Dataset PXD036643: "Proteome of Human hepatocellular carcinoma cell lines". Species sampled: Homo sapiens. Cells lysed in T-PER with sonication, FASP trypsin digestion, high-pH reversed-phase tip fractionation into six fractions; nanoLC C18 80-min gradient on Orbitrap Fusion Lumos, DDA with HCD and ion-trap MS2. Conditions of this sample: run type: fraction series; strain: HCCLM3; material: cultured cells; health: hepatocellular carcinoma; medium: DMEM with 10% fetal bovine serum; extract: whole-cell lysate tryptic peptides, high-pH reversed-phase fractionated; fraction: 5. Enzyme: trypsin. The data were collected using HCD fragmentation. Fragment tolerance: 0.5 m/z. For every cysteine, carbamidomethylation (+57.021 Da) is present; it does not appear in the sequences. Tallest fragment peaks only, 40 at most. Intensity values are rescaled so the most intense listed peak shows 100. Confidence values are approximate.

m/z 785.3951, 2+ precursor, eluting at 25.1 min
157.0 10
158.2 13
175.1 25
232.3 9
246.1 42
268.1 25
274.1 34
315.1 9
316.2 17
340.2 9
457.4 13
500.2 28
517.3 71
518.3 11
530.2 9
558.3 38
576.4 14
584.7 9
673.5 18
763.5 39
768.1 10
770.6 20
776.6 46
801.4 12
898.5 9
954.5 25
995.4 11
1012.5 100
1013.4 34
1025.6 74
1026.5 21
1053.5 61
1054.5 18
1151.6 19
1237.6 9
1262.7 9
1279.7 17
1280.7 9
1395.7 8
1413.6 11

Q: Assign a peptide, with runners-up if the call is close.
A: SWQRPNQGVPSTGR
ID confidence: 0.99

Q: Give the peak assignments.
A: 157.0 y(1)-H2O+ | 158.2 y(1)-NH3+ | 175.1 y(1)+ | 232.3 y(2)+ | 246.1 a(2)+ | 274.1 b(2)+ | 315.1 y(3)-H2O+ | 316.2 y(3)-NH3+ | 500.2 y(5)-NH3+ | 517.3 y(5)+ | 518.3 y(5)+ isotope | 530.2 a(4)+ | 558.3 b(4)+ | 584.7 y(11)++ | 673.5 y(7)+ | 776.6 precursor-H2O++ | 801.4 y(8)+ | 898.5 y(9)-NH3+ | 954.5 b(8)+ | 995.4 y(10)-NH3+ | 1012.5 y(10)+ | 1013.4 y(10)+ isotope | 1025.6 a(9)+ | 1053.5 b(9)+ | 1054.5 b(9)+ isotope | 1151.6 y(11)-NH3+ | 1237.6 b(11)+ | 1279.7 y(12)-NH3+ | 1280.7 y(12)-NH3+ isotope | 1395.7 b(13)+

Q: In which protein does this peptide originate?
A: PDZ and LIM domain protein 5 (PDLIM5, Q96HC4), residues 362 to 375.

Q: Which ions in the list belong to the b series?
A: b2, b4, b8, b9, b11 and b13.